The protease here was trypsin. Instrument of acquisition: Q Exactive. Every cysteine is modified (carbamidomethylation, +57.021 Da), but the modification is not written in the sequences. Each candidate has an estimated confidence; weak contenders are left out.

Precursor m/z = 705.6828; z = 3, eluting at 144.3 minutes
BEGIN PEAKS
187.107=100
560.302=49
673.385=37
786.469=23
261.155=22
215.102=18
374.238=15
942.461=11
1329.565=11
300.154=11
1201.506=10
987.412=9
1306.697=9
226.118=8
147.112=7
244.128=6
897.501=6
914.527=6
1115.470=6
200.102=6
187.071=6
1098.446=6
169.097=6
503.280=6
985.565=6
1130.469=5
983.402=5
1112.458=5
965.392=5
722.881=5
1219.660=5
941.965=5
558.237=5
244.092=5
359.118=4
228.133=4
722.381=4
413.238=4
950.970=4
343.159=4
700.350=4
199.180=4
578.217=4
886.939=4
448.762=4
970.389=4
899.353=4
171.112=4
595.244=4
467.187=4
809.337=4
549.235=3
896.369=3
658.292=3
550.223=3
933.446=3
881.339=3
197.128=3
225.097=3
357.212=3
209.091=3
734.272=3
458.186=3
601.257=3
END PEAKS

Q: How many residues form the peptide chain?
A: 19 amino acid residues.

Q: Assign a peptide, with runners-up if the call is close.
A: DVQDDVHSSFAQLLGELNK (prob. 0.99)

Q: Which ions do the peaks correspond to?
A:
- 147.112: y1
- 171.112: int LG
- 187.071: int GE
- 187.107: a2
- 200.102: int AQ
- 215.102: b2
- 225.097: int HS
- 228.133: int VQ
- 244.092: int QD
- 244.128: y2-NH3
- 261.155: y2
- 300.154: int LGE
- 343.159: b3
- 357.212: y3-NH3
- 359.118: int QDD
- 374.238: y3
- 413.238: int LLGE
- 448.762: y8-H2O^2
- 458.186: b4
- 467.187: int DDVH
- 503.280: y4
- 560.302: y5
- 601.257: b11^2
- 673.385: y6
- 722.381: y13^2
- 722.881: y13^2+i
- 786.469: y7
- 809.337: b7
- 886.939: y16^2
- 896.369: b8
- 897.501: y8-NH3
- 914.527: y8
- 941.965: y17-H2O^2
- 942.461: y17-NH3^2
- 950.970: y17^2
- 965.392: b9-H2O
- 983.402: b9
- 985.565: y9
- 1112.458: b10-H2O
- 1130.469: b10
- 1201.506: b11
- 1219.660: y11
- 1306.697: y12
- 1329.565: b12

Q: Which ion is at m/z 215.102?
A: What appears at m/z 215.102 is b2, namely the first 2 residues (DV), charge 1+.

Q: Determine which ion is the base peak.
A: Peak m/z 187.107 -> a2: the first 2 residues (DV), charge 1+, minus CO.

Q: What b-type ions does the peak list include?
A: b2, b3, b4, b7, b8, b9, b10, b11 and b12.